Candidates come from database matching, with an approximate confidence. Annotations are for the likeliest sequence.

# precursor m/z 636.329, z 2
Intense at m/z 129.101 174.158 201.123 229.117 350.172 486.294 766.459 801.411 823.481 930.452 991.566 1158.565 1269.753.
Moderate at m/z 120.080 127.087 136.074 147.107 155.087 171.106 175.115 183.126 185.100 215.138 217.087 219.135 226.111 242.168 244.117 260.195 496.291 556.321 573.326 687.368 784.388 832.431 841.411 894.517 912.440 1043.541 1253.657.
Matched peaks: 260.195 is y2 +LK, 486.294 is y4 +PE, 573.326 is y5 +S, 687.368 is y6 +N, 801.411 is y7 +N, 930.452 is y8 +E, 1043.541 is y9 +L, 1158.565 is y10 +D, 229.117 is b2 +ID, 129.101 is y1-H2O, 784.388 is y7-NH3, 912.440 is y8-H2O, 201.123 is a2
Call: IDLENNSPELK
Probability: 0.99
Chemical formula: C54H90N14O21 | Cleavages seen: 8 of 10 | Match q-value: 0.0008 | Termini: one end was not made by the enzyme | Residues the ladder does not order: P8-E9, L10-K11

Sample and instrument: Proteins were proteolysed with trypsin.